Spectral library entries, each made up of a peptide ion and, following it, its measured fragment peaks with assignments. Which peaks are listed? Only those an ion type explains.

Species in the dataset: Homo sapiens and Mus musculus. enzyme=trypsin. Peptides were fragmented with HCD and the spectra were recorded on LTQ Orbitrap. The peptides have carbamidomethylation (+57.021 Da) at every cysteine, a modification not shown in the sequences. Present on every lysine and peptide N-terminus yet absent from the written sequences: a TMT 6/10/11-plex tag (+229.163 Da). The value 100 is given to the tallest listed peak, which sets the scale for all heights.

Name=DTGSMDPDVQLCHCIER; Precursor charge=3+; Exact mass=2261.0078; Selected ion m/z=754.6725
Ion m/z;Rel. Int. %;ion
110.071;71;imm H
175.118;38;y1
185.091;8;DP-CO internal
213.086;44;DP internal
228.134;6;VQ internal
230.170;94;intact tag
270.101;6;CH-CO internal
298.096;25;CH internal
304.161;7;y2
312.155;7;PDV internal
328.113;9;DPD internal
345.196;16;b1
357.669;6;y5²⁺
411.180;8;LCH internal
417.245;8;y3
446.245;7;b2
458.126;10;CHC internal
503.265;19;b3
562.302;21;a4
572.287;14;b4-H2O
577.275;19;y4
590.297;50;b4
693.341;7;a5
714.333;19;y5
721.338;14;b5
836.363;100;b6
874.363;24;y6
987.446;22;y7
1048.443;38;b8
1098.480;10;y8-NH3
1115.504;10;y8
1214.571;7;y9
Chance of being right: 0.99

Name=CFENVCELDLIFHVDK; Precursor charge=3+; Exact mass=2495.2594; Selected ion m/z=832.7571
Ion m/z;Rel. Int. %;ion
110.071;35;imm H
120.081;10;imm F
133.043;16;imm C(cam)
201.123;4;LD-CO internal
209.139;16;HV-CO internal
229.118;5;LD internal
230.170;45;intact tag
237.134;11;HV internal
257.139;8;FH-CO internal
262.085;8;CE-CO internal
285.134;25;FH internal
290.080;23;CE internal
340.150;5;ELD-H2O internal
342.202;3;LDL internal
352.161;4;HVD internal
358.160;4;ELD internal
362.205;8;a1
364.218;21;y4²⁺
376.276;85;y1
384.202;7;FHV internal
390.201;23;b1
398.218;5;IFH internal
403.164;6;CEL internal
437.752;3;y5²⁺
491.302;72;y2
509.274;6;a2
518.191;17;CELD internal
537.269;19;b2
590.371;79;y3
638.316;7;a3
666.311;36;b3
727.430;44;y4
752.359;9;a4
780.354;100;b4
851.428;19;a5
874.497;34;y5
879.422;76;b5
987.581;7;y6
1011.458;6;a6
1039.453;21;b6
1140.500;6;a7
1168.495;28;b7
1281.579;5;b8
1282.581;5;b8 isotope
1379.584;5;b9-NH3
1396.605;43;b9
1397.608;46;b9 isotope
1509.688;8;b10
1510.693;10;b10 isotope
Chance of being right: 0.99

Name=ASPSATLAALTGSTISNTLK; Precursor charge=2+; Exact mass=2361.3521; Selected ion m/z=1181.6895
Ion m/z;Rel. Int. %;ion
185.092;4;SP internal
230.170;100;intact tag
273.212;23;a1
301.207;36;b1
357.177;4;PSAT internal
360.244;14;a2
376.275;52;y1
388.239;36;b2
489.358;18;y2
544.328;5;a4
572.323;17;b4
590.405;11;y3
615.364;11;a5
643.359;20;b5
704.448;9;y4
716.410;7;a6
726.395;7;b6-H2O
744.406;25;b6
791.480;20;y5
829.494;7;a7
839.479;6;b7-H2O
857.489;22;b7
904.561;4;y6
928.525;28;b8
999.563;25;b9
1005.610;4;y7
1112.644;7;b10
1149.657;8;y9
1250.706;8;y10
1251.711;11;y10 isotope
1363.791;4;y11
1364.793;4;y11 isotope
1434.826;4;y12
1435.828;5;y12 isotope
Chance of being right: 0.90

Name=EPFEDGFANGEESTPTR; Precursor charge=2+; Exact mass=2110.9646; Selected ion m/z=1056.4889
Ion m/z;Rel. Int. %;ion
120.081;12;imm F
158.092;4;y1-NH3
171.112;5;TP-CO internal
175.118;20;y1
199.107;7;TP internal
217.133;18;PF-CO internal
230.170;100;intact tag
245.128;10;PF internal
259.139;6;y2-NH3
301.114;3;NGE internal
331.217;68;a1
356.192;26;y3-NH3
359.212;61;b1
373.219;17;y3
374.170;9;PFE internal
456.264;9;b2
474.266;6;y4
489.197;10;PFED internal
561.297;19;y5
575.338;7;a3
603.333;8;b3
690.339;14;y6
693.285;4;PFEDGF internal
704.380;4;a4
732.375;9;b4
847.401;21;b5
876.403;12;y8
904.422;17;b6
973.419;7;y9-NH3
990.446;7;y9
1023.495;10;a7
1051.490;10;b7
1061.481;12;y10
1122.526;6;b8
1208.552;5;y11
1236.567;4;b9
1247.561;5;y12-H2O
1248.544;5;y12-NH3
1265.570;62;y12
1380.596;10;y13
1509.639;6;y14
1656.708;4;y15
1735.747;3;y16-H2O
1753.758;24;y16
Chance of being right: 0.99

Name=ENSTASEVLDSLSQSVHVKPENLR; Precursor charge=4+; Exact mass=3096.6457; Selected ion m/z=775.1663
Ion m/z;Rel. Int. %;ion
110.071;10;imm H
175.118;15;y1
199.071;12;SE-H2O internal
201.123;10;SL internal
203.066;5;DS internal
216.097;7;SQ internal
217.081;12;SE internal
229.118;9;EV internal
230.170;36;intact tag
298.139;11;SEV-H2O internal
316.150;11;SEV internal
359.212;11;b1
402.245;10;y3
473.255;12;b2
493.302;9;y6²⁺
542.276;7;b3-H2O
542.836;9;y7²⁺
560.286;17;b3
611.365;24;y8²⁺
628.339;42;y5
633.339;9;a4
643.323;17;b4-H2O
660.898;9;y9²⁺
661.333;36;b4
704.375;7;a5
704.416;12;y10²⁺
732.370;44;b5
768.443;7;y11²⁺
791.406;6;a6
801.391;33;b6-H2O
811.959;28;y12²⁺
819.402;31;b6
868.501;9;y13²⁺
912.017;18;y14²⁺
920.449;20;a7
930.433;15;b7-H2O
948.444;100;b7
968.570;6;y6-NH3
969.531;14;y15²⁺
970.031;22;y15²⁺ isotope
985.596;25;y6
1019.516;6;a8
1026.072;8;y16²⁺
1026.573;14;y16²⁺ isotope
1047.512;31;b8
1084.664;19;y7
1221.721;24;y8
1320.791;5;y9
1407.821;8;y10
Chance of being right: 0.99

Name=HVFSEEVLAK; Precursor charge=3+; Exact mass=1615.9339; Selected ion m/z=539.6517
Ion m/z;Rel. Int. %;ion
110.071;6;imm H
120.080;17;imm F
189.086;4;SE-CO internal
199.071;5;SE-H2O internal
217.081;9;SE internal
230.170;50;intact tag
233.652;3;b2²⁺
235.107;3;FS internal
241.081;5;EE-H2O internal
259.092;6;EE internal
307.186;7;b3²⁺
328.113;4;SEE-H2O internal
339.234;7;a1
341.697;20;b4-H2O²⁺
346.124;8;SEE internal
350.702;11;b4²⁺
367.229;55;b1
376.275;56;y1
406.218;11;b5-H2O²⁺
415.223;15;b5²⁺
438.302;6;a2
447.312;100;y2
466.297;54;b2
470.739;4;b6-H2O²⁺
479.744;14;b6²⁺
560.396;61;y3
585.370;4;a3
613.365;33;b3
659.464;12;y4
672.402;3;a4
682.386;10;b4-H2O
700.396;15;b4
788.506;4;y5
801.444;7;a5
811.429;5;b5-H2O
829.439;32;b5
930.487;12;a6
958.481;42;b6
1029.554;3;a7
1057.549;5;b7
Chance of being right: 0.99